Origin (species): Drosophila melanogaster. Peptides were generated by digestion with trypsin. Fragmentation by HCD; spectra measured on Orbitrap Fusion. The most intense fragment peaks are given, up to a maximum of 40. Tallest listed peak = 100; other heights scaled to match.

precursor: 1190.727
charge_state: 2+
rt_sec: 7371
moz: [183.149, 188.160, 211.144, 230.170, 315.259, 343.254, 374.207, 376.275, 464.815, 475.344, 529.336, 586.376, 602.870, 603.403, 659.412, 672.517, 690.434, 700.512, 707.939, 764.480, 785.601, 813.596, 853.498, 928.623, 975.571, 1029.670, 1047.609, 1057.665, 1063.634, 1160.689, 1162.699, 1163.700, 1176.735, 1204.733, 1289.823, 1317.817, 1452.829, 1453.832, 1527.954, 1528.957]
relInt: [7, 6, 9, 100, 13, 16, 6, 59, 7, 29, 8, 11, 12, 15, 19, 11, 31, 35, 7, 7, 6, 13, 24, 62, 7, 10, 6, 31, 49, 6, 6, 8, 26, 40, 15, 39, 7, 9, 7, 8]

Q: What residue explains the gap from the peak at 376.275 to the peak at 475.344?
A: Spacing 99.069 -> valine (V), residue mass 99.068.

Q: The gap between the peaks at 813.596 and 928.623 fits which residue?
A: gap=115.027; residue=aspartate (D); residue mass=115.027

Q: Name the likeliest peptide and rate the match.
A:
#1 [+229.1629]-IK[+229.1629]LDEFLPIYSQVK[+229.1629] [confident]

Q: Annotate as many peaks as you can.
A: 183.149: int. LP-CO; 211.144: int. LP; 230.170: cleaved tag; 315.259: a1; 343.254: b1; 374.207: int. PIY; 376.275: y1; 475.344: y2; 586.376: y3-NH3; 603.403: y3; 659.412: b7(2+); 672.517: a2; 690.434: y4; 700.512: b2; 707.939: b8(2+); 764.480: b9(2+); 785.601: a3; 813.596: b3; 853.498: y5; 928.623: b4; 1029.670: a5; 1057.665: b5; 1063.634: y7; 1176.735: a6; 1204.733: b6; 1289.823: a7; 1317.817: b7; 1452.829: y10; 1453.832: y10 isotope; 1527.954: b9; 1528.957: b9 isotope

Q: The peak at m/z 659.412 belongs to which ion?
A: The ion at m/z 659.412 is b7(2+), corresponding to the first 7 residues (IKLDEFL), charge 2+.

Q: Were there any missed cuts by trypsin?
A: 1 missed, following K2.

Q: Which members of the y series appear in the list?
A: y1, y2, y3, y4, y5, y7 and y10.

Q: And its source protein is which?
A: Myosin light chain alkali (Mlc1, P06742), residues 61 to 74 (not unique: other genes encoding it, 2).